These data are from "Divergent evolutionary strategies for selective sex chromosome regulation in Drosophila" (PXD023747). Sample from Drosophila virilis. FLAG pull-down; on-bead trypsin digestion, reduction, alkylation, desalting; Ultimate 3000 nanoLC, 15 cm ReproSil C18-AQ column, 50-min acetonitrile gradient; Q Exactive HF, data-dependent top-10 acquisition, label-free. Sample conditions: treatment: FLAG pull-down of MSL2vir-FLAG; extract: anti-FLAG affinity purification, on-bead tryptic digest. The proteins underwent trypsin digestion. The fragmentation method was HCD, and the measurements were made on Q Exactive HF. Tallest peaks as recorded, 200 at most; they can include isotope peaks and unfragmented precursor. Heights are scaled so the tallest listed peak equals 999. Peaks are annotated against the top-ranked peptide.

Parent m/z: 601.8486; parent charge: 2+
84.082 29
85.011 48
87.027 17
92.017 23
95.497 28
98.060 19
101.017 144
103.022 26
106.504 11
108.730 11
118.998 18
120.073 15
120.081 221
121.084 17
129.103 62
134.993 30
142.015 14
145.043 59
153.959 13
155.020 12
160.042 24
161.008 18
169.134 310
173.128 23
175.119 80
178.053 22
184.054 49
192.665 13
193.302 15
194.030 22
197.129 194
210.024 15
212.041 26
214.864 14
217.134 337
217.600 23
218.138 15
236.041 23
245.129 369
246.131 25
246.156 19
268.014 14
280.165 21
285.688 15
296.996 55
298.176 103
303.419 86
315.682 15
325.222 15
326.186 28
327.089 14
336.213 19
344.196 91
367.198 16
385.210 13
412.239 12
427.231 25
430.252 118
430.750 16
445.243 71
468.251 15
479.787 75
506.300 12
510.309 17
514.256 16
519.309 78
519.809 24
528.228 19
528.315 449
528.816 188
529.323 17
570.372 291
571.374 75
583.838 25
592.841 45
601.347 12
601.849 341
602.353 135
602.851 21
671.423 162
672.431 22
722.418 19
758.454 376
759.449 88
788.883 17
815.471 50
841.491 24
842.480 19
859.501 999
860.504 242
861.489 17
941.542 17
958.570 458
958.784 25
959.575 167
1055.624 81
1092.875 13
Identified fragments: y1 +R (175.12) | y2 +A (246.16) | y5 +PVK (570.37) | y5^2 (285.69) | y6 +T (671.42) | y6^2 (336.21) | y7 +S (758.45) | y8 +T (859.50) | y8^2 (430.25) | y9 +V (958.57) | y9^2 (479.79) | y10 +P (1055.62) | y10^2 (528.32) | b2 +FP (245.13) | b3 +V (344.20) | b4 +T (445.24) | y8-H2O (841.49) | y8-NH3 (842.48) | y9-NH3 (941.54) | y10-H2O^2 (519.31) | b3-H2O (326.19) | b4-H2O (427.23) | a2 (217.13) | prec-H2O^2 (592.84) | prec^2 (601.85) | PV-CO internal (169.13) | PV internal (197.13) | PVT-H2O internal (280.17) | PVT internal (298.18) | PVK internal (325.22) | PVTS internal (385.21) | immonium K-NH3 (84.08) | immonium F (120.08) | immonium F M+1 (121.08) | a2 M+1 (218.14) | b2 M+1 (246.13) | y8^2 M+1 (430.75) | y10-H2O^2 M+1 (519.81) | y10^2 M+1 (528.82) | y5 M+1 (571.37) | prec^2 M+1 (602.35) | prec^2 M+2 (602.85) | y6 M+1 (672.43) | y8 M+1 (860.50) | y9 M+1 (959.58)
Candidate: FPVTSTPVKAR
Chance of being right: 0.99
Bond coverage: 8 of 10
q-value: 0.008
Neutral mass: 1201.683 Da
Stretches of unproven order: P7-K9